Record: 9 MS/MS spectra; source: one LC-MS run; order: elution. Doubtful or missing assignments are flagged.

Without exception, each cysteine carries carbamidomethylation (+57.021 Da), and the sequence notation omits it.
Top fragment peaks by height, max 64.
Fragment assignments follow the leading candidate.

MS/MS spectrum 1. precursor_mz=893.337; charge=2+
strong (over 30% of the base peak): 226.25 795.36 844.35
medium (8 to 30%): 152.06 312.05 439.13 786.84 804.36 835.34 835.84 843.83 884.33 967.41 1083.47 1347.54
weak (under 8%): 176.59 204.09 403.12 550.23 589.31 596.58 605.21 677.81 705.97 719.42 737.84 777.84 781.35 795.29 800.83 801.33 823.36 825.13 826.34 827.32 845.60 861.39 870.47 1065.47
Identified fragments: 439.13 is b3, 605.21 is b5-H3PO4, 786.84 is y13-H3PO4(2+), 823.36 is y7, 827.32 is y13-NH3(2+), 844.35 is parent-H3PO4(2+), 884.33 is parent-H2O(2+), 1065.47 is y9-H2O, 1083.47 is y9, 1347.54 is y11
Top hit: DRS[+79.9663]PS[+79.9663]PYSSHSYSR [moderate]

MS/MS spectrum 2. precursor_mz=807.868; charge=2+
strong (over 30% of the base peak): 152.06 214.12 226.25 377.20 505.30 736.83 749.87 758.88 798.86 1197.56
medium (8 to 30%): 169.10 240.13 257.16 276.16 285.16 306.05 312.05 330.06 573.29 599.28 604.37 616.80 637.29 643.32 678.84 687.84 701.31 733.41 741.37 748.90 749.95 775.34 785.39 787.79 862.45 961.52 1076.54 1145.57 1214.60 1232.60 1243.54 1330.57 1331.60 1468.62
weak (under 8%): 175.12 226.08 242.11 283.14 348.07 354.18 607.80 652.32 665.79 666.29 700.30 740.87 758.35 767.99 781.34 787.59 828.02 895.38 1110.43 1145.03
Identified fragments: 214.12 is b3, 257.16 is a4, 276.16 is y2, 285.16 is b4, 354.18 is b5-H2O, 377.20 is y3, 505.30 is y4, 573.29 is y10-H3PO4(2+), 604.37 is y5, 616.80 is y11-H3PO4(2+), 652.32 is y12-H3PO4(2+), 665.79 is y11(2+), 666.29 is y11(2+) M+1, 687.84 is y13-H3PO4(2+), 701.31 is y12(2+), 733.41 is y6, 736.83 is y13(2+), 758.88 is parent-H3PO4(2+), 798.86 is parent-H2O(2+), 862.45 is y7, 961.52 is y8, 1076.54 is y9, 1110.43 is b11, 1145.57 is y10-H3PO4, 1232.60 is y11-H3PO4, 1243.54 is y10, 1330.57 is y11, 1468.62 is b14
Top hit: AAAASS[+79.9663]DVEEVKTEK [very strong]
Share of listed intensity explained: 51% | Cleavages seen: 13 of 14 | Order not fixed by the main ion series: none

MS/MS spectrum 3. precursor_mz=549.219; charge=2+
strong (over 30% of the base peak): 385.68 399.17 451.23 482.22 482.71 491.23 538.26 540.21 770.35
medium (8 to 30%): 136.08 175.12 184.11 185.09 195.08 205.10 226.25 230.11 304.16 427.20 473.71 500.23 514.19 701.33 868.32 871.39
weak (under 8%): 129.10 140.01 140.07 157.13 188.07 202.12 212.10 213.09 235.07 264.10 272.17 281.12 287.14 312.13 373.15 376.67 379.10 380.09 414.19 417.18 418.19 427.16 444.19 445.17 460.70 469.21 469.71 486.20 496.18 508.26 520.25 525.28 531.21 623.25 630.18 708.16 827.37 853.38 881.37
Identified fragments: 136.08 is imm Y, 175.12 is y1, 202.12 is a2, 212.10 is b2-H2O, 213.09 is b2-NH3, 230.11 is b2, 287.14 is y2-NH3, 304.16 is y2, 379.10 is b3-H2O, 380.09 is b3-NH3, 385.68 is y6-H3PO4(2+), 451.23 is y3, 500.23 is parent-H3PO4(2+), 520.25 is y4-H2O, 538.26 is y4, 540.21 is parent-H2O(2+), 630.18 is b5-NH3, 701.33 is y5, 770.35 is y6-H3PO4, 868.32 is y6, 871.39 is y7-H3PO4
Top hit: QTS[+79.9663]YSFER [very strong]
Share of listed intensity explained: 54% | Cleavages seen: 6 of 7 | Order not fixed by the main ion series: Q1-T2

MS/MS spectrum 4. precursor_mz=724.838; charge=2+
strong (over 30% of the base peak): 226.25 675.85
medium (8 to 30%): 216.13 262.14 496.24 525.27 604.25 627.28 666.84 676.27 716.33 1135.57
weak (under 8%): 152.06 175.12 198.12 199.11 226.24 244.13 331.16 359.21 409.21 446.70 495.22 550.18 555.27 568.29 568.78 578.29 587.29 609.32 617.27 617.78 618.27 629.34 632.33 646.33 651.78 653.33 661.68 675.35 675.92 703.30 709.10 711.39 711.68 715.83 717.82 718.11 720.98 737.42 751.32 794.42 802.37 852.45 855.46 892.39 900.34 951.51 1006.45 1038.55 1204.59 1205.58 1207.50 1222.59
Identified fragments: 198.12 is b2-H2O, 199.11 is b2-NH3, 216.13 is b2, 244.13 is y2-H2O, 262.14 is y2, 331.16 is b3, 409.21 is y3, 496.24 is y4, 568.29 is y10-H3PO4(2+), 609.32 is y5, 617.27 is y10(2+), 632.33 is y11-H3PO4(2+), 651.78 is b11(2+), 675.85 is parent-H3PO4(2+), 715.83 is parent-H2O(2+), 716.33 is parent-NH3(2+), 737.42 is y6, 852.45 is y7, 855.46 is b8-H3PO4, 951.51 is y8, 1135.57 is y10-H3PO4, 1204.59 is b11-H3PO4, 1205.58 is b11-H3PO4 M+1
Top hit: SKDS[+79.9663]VDKISFDK [very strong]
Share of listed intensity explained: 46% | Cleavages seen: 10 of 11 | Order not fixed by the main ion series: S1-K2

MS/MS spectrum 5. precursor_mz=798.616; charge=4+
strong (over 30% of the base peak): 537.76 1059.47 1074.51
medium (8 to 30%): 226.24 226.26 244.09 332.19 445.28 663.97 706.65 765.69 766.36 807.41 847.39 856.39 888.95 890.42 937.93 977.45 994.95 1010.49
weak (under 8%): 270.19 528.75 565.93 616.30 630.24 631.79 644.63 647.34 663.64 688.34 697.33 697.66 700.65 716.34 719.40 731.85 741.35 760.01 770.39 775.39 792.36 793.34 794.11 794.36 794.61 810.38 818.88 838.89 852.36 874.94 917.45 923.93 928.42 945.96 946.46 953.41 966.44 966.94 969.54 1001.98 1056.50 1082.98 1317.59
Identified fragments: 244.09 is internal-DQ, 270.19 is b2, 332.19 is y4, 445.28 is y5, 528.75 is y11-H2O(2+), 537.76 is y11(2+), 630.24 is internal-PSDQSD, 631.79 is b11-H2O(2+), 644.63 is b18(3+), 647.34 is y7, 663.64 is b19(3+), 663.97 is b19(3+) M+1, 688.34 is b12-H2O(2+), 706.65 is b20(3+), 719.40 is b6, 731.85 is b13-H2O(2+), 775.39 is y8, 794.11 is parent-H2O(4+), 794.36 is parent-NH3(4+), 794.61 is parent-NH3(4+) M+1, 807.41 is b16-H3PO4(2+), 818.88 is b15-H2O(2+), 847.39 is b16-H2O(2+), 856.39 is b16(2+), 888.95 is b17-H3PO4(2+), 890.42 is y9, 917.45 is b18-H3PO4(2+), 937.93 is b17(2+), 945.96 is b19-H3PO4(2+), 946.46 is b19-H3PO4(2+) M+1, 966.44 is b18(2+), 966.94 is b18(2+) M+1, 969.54 is b8, 977.45 is y10, 994.95 is b19(2+), 1010.49 is b20-H3PO4(2+), 1056.50 is y11-H2O, 1059.47 is b20(2+), 1074.51 is y11, 1317.59 is y14
Top hit: RLPSQHHLS[+79.9663]GSLSSSGYGGEPSDQSDIGGAK [very weak] / RLPSQHHLSGS[+79.9663]LSSSGYGGEPSDQSDIGGAK [very weak] / RLPSQHHLSGSLSS[+79.9663]SGYGGEPSDQSDIGGAK [very weak] / RLPSQHHLSGSLS[+79.9663]SSGYGGEPSDQSDIGGAK [very weak]
The doubt is over which residue is modified.

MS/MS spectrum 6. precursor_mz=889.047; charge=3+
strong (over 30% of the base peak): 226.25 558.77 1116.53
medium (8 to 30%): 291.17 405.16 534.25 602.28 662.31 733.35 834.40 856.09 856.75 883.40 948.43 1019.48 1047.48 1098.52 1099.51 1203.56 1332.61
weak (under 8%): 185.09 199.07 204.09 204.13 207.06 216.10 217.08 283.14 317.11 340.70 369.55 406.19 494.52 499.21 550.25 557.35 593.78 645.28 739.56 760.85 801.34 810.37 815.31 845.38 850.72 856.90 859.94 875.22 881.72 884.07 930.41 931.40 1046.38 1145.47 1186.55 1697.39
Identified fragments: 185.09 is internal-SP, 199.07 is internal-SE-H2O, 204.13 is y2, 216.10 is internal-SQ, 217.08 is internal-SE, 283.14 is internal-PAN, 291.17 is y3, 317.11 is b3, 405.16 is internal-TSES, 406.19 is y4, 499.21 is b5-H3PO4, 534.25 is y5, 550.25 is y11-NH3(2+), 558.77 is y11(2+), 593.78 is y12-NH3(2+), 602.28 is y12(2+), 645.28 is y6-NH3, 662.31 is y6, 733.35 is y7, 760.85 is y15(2+), 801.34 is b8-H3PO4, 834.40 is y8, 931.40 is y9-NH3, 948.43 is y9, 1019.48 is y10, 1046.38 is b9, 1047.48 is b10-H3PO4, 1098.52 is y11-H2O, 1099.51 is y11-NH3, 1116.53 is y11, 1186.55 is y12-NH3, 1203.56 is y12, 1332.61 is y13
Top hit: SDNS[+79.9663]LSSQFVTSESPANTAQQDSGK [weak] / SDNSLSS[+79.9663]QFVTSESPANTAQQDSGK [very weak] / SDNSLS[+79.9663]SQFVTSESPANTAQQDSGK [very weak]
The doubt is over which residue is modified.

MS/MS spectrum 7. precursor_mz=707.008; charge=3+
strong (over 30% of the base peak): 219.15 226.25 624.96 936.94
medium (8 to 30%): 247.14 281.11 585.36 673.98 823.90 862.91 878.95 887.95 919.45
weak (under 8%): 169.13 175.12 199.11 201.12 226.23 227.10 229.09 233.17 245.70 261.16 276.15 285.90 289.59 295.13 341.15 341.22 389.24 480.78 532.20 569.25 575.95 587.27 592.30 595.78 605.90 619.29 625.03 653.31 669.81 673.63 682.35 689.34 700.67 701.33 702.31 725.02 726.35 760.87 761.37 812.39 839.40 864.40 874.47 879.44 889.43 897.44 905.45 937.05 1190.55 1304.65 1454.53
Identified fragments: 219.15 is a2, 247.14 is b2, 276.15 is y2, 341.15 is internal-PEN, 389.24 is y3, 585.36 is y5, 624.96 is y16(3+), 673.98 is y17(3+), 682.35 is b6-H2O, 701.33 is parent-NH3(3+), 823.90 is y14(2+), 839.40 is y7, 887.95 is y16-H3PO4(2+), 936.94 is y16(2+), 1304.65 is y11
Top hit: VFPENLDSLQHSS[+79.9663]PVLEK [moderate] / VFPENLDSLQHS[+79.9663]SPVLEK [very weak]
The doubt is over which residue is modified.

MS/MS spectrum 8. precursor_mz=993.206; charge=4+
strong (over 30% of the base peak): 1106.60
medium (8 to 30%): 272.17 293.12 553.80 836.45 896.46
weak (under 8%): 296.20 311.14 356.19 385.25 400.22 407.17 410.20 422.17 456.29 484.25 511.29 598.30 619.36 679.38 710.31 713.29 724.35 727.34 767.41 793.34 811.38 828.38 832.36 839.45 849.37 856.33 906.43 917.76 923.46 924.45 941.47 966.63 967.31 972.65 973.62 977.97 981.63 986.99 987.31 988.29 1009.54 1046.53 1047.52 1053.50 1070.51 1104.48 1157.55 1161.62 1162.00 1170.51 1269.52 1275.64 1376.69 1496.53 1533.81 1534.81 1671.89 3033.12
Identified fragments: 272.17 is y2, 356.19 is b3, 385.25 is y3, 422.17 is internal-SGYN, 456.29 is y4, 484.25 is b4, 553.80 is y10(2+), 598.30 is b5, 619.36 is y5, 710.31 is b6-NH3, 727.34 is b6, 767.41 is y15(2+), 828.38 is b7, 839.45 is y7, 896.46 is y8, 923.46 is b8-H2O, 924.45 is b8-NH3, 941.47 is b8, 1009.54 is y9, 1053.50 is b9-NH3, 1070.51 is b9, 1106.60 is y10, 1157.55 is b10, 1533.81 is y15, 1534.81 is y15 M+1
Top hit: NLQQNETIESGS[+79.9663]QSQGSFSGYNPGSSVPLGGYYALPR [very weak] / NLQQNETIESGSQS[+79.9663]QGSFSGYNPGSSVPLGGYYALPR [very weak] / NLQQNETIESGSQSQGS[+79.9663]FSGYNPGSSVPLGGYYALPR [very weak] / NLQQNETIESGSQSQGSFS[+79.9663]GYNPGSSVPLGGYYALPR [very weak]
The doubt is over which residue is modified.

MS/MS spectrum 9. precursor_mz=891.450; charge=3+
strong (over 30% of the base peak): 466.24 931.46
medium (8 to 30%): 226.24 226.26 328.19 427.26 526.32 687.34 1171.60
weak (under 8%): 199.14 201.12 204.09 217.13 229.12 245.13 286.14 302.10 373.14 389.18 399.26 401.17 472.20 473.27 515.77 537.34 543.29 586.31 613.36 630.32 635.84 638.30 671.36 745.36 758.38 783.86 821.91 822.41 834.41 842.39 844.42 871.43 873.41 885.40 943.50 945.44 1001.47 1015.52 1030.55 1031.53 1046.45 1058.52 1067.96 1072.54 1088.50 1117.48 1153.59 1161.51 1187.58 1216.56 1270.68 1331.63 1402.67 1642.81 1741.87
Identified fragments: 199.14 is b2, 201.12 is internal-VE-CO, 217.13 is internal-PF-CO, 229.12 is internal-VE, 245.13 is internal-PF, 286.14 is internal-VAD, 302.10 is internal-ADD, 328.19 is b3, 373.14 is internal-ADDA, 389.18 is internal-PFGS, 399.26 is a4, 401.17 is internal-VADD, 427.26 is b4, 466.24 is y9(2+), 515.77 is y10(2+), 526.32 is b5, 543.29 is y5, 613.36 is b6, 630.32 is y6, 687.34 is y7, 834.41 is y8, 931.46 is y9, 945.44 is b9, 1058.52 is b10, 1153.59 is b11-H2O, 1171.60 is b11, 1270.68 is b12, 1331.63 is y13, 1402.67 is y14, 1642.81 is b16, 1741.87 is b17
Top hit: VVEVVSGDCLIVADDAVPFGSPAAER [very strong]
Share of listed intensity explained: 69% | Cleavages seen: 16 of 25 | Order not fixed by the main ion series: G7-C9, D14-A16, P22-R26

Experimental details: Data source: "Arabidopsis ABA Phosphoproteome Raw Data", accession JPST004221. Species: Arabidopsis thaliana. The sample: strain: Col-0; genotype: wild type; material: shoot; treatment: abscisic acid (ABA); dose: 50 µM; time: 90 min; extract: phosphopeptide enrichment (HAMMOC). Proteins were proteolysed with trypsin. Precursors were fragmented using HCD; instrument: Q Exactive.